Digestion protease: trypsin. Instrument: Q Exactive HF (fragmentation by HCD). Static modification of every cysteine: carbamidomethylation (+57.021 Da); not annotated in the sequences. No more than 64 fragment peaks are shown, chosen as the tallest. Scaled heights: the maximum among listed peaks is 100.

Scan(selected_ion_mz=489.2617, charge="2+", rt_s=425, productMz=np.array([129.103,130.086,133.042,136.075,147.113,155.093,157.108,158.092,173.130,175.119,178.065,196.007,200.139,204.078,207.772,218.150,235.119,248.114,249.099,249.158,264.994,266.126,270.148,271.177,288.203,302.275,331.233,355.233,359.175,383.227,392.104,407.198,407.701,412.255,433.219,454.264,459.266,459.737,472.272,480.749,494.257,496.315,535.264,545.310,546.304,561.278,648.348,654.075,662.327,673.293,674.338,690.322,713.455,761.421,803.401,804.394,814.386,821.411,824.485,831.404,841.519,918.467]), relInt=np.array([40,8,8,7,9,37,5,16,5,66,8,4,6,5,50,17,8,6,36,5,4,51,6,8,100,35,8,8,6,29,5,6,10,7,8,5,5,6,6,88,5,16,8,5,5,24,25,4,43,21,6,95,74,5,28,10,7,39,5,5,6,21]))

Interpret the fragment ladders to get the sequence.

Since the precursor at m/z 489.2617 has charge 2+, its neutral mass is 976.509 Da.

Start at 19.018 (water plus a proton) and follow the y series from the C-terminus:
y1 175.119: +156.101 = R
y2 288.203: +113.084 = L/I
y4 545.310: +257.107 = a gap, perhaps A + W, or E + Q
y5 674.338: +129.028 = E
y6 821.411: +147.073 = F
Gap between the last y ion and the whole peptide (MH+): 156.11 = R

Take a proton (1.007) as the start and read the b series from the N-terminus:
b ion 433.219: +432.212 = an open gap
b ion 561.278: +128.059 = Q
b ion 690.322: +129.044 = E
b ion 803.401: +113.079 = L/I
How far from the last b ion to MH+ minus water? 156.10 = R

The peptide that matches is RFEQELR, with a calculated mass of 976.509 Da. The masses do not tell L from I, so that choice is not read from the ladders.

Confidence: 99%
Fragment matches: 157.108 = y1-H2O | 158.092 = y1-NH3 | 175.119 = y1 | 271.177 = y2-NH3 | 288.203 = y2 | 433.219 = b3 | 480.749 = precursor-NH3^2 | 545.310 = y4 | 561.278 = b4 | 662.327 = a5 | 673.293 = b5-NH3 | 674.338 = y5 | 690.322 = b5 | 803.401 = b6 | 804.394 = y6-NH3 | 821.411 = y6
Looks chimeric with: HQPTAIIAK, charge 2, m/z 489.79; its peaks: 147.113 = y1 | 218.150 = y2 | 266.126 = b2 | 331.233 = y3 | 535.264 = b5 | 648.348 = b6 | 713.455 = y7 | 841.519 = y8